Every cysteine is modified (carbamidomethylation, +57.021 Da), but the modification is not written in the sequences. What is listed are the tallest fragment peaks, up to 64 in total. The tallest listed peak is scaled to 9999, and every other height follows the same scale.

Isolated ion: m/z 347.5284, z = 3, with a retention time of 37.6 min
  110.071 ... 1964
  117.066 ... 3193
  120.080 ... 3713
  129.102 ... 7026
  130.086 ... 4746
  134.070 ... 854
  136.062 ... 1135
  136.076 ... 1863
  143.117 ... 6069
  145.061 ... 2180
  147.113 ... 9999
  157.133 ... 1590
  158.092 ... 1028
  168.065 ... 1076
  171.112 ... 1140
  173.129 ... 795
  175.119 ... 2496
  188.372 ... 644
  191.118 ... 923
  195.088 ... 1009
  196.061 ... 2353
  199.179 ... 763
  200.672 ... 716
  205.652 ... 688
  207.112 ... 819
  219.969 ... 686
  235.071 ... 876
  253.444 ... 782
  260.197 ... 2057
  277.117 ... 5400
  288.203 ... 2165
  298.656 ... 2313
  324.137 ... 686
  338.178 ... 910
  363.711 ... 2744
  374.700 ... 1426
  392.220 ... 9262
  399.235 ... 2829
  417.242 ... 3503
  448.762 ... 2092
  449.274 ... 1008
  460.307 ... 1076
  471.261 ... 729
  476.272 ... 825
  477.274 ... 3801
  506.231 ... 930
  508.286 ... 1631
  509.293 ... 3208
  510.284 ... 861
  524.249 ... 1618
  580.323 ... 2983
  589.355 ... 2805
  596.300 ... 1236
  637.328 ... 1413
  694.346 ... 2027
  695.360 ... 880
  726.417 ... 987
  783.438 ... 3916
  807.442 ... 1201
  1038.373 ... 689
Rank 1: SGIGHESLLK (99%)
Chemical formula: C45H77N13O15
Mass error: -2.7 ppm
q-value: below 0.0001
Measured neutral mass: 1039.563 Da
Marked peaks:
H immonium	110.07
a2	117.07
y1-H2O	129.10
y1-NH3	130.09
b2	145.06
y1	147.11
y2	260.20
y6++	363.71
y7++	392.22
y8++	448.76
y9++	477.27
y5	589.36
y6	726.42
y7	783.44

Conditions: Source species: Cricetulus griseus. Sample conditions: strain: CHO-K1 (monoclonal antibody producing); material: cells; medium: SFM-II; treatment: 37 °C (no shift). The protein sample was treated with trypsin for digestion. Spectra were acquired by HCD fragmentation; the instrument was Orbitrap Eclipse.